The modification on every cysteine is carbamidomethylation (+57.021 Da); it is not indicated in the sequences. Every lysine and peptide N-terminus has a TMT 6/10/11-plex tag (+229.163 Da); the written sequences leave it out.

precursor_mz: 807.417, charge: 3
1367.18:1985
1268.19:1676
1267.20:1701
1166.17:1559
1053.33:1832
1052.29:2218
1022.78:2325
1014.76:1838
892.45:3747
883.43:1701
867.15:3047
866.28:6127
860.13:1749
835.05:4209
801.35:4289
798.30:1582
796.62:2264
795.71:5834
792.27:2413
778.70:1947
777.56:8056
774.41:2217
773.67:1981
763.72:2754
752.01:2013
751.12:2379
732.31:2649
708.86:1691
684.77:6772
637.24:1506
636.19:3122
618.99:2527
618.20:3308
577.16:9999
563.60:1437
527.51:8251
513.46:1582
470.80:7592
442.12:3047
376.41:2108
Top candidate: YPIEHGIITNWDDMEK picked at isotope +1
Confidence: very likely, 90%
PTMs: only the fixed ones | Formula: C104[13C]8H169N23[15N]2O32S | Calculated monoisotopic mass: 2418.2295 Da | Share of listed intensity explained: 56% | Cleavages seen: 8 of 15 | Order not shown by the fragments: Y1-E4, H5-I8, M14-E15
Fragment matches: y4²⁺ or y1 376.41, y12³⁺ 563.60, b8²⁺ 577.16, b9-H2O²⁺ or y3-H2O 618.20, y3 636.19, y3 iso1 637.24, b10²⁺ 684.77, b4 732.31, y4 751.12, b11²⁺ 777.56, prec-H2O³⁺ 801.35, b12²⁺ 835.05, y5 866.28, y5 iso1 867.15, b13-H2O²⁺ 883.43, b13²⁺ 892.45, b15²⁺ 1022.78, y6 1052.29, y6 iso1 1053.33, y7 1166.17

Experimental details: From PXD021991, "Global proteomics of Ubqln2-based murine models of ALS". Species listed for the study: Homo sapiens and Mus musculus. Recorded for this sample: material: hippocampus; tmt channels: Ubqln2 knockout and wild type littermates mixed; method: TMT10-plex SPS-MS3, Orbitrap Fusion; fraction: 5. Protease used: trypsin. Dissociation method: CID. The fragment scans are low resolution (about ±0.5 m/z).